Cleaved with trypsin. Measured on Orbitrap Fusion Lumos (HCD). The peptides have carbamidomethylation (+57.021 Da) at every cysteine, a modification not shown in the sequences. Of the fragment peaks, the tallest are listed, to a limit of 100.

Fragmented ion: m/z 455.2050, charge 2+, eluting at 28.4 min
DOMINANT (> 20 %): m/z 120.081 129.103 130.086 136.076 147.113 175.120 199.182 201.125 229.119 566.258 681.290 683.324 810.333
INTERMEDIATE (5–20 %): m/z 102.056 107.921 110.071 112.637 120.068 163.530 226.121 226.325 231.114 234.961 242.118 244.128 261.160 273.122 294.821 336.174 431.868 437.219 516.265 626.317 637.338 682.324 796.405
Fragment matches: 175.120 y1; 437.219 y3; 566.258 y4; 681.290 y5; 810.333 y6; 229.119 b2; 273.122 y2-NH3; 201.125 a2; 102.056 imm(E); 120.081 imm(F)
Best hit: VEDEFDR (near certain, 99%)
PTMs: none
Formula: C38H56N10O16
Explained intensity: 45%
Bond coverage: 5 of 6
Neutral mass: 908.395 Da
Residues whose order the peaks leave open: F5-D6